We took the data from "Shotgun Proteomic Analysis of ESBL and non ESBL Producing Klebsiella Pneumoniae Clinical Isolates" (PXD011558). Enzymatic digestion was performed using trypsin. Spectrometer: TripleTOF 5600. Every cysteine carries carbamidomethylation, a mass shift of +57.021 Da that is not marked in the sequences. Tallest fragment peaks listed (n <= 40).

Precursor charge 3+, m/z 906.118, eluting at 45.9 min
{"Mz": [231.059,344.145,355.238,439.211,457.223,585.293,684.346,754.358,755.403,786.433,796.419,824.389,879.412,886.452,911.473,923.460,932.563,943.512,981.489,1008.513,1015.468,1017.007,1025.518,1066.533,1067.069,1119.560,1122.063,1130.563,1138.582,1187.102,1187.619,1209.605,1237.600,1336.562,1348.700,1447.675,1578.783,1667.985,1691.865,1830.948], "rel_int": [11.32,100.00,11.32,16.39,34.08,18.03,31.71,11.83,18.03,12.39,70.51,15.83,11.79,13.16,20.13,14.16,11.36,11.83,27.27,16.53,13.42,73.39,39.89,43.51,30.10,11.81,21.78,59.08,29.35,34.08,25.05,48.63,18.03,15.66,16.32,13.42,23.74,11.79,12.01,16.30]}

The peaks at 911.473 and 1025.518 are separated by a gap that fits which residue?
The spacing comes out at 114.045. That corresponds to asparagine (N), residue mass 114.043.

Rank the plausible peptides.
DDLLQVAMELEHIALNDPYFIEK (prob. 99%)

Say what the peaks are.
b2 (231.059); b3 (344.145); internal LLQ (355.238); b4-H2O (439.211); b4 (457.223); b5 (585.293); b6 (684.346); b13^2+ (754.358); b7 (755.403); y6 (796.419); b8 (886.452); y7 (911.473); y16^2+ (981.489); y17-NH3^2+ (1008.513); b9 (1015.468); y17^2+ (1017.007); y8 (1025.518); y18^2+ (1066.533); y19-NH3^2+ (1122.063); y19^2+ (1130.563); y9 (1138.582); y20^2+ (1187.102); y20^2+ M+1 (1187.619); y10 (1209.605); b14 (1578.783); b15 (1691.865); y15 (1830.948)

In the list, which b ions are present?
b2, b3, b4, b5, b6, b7, b8, b9, b13, b14 and b15.

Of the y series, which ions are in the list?
y6, y7, y8, y9, y10, y15, y16, y17, y18, y19 and y20.

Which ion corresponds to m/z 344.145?
You are looking at b3 at m/z 344.145, which corresponds to the first 3 residues (DDL), charge 1+.

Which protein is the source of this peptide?
Citrate synthase (gltA, A0A7X1HT02), residues 334 to 356; number of other genes with the same peptide: 2.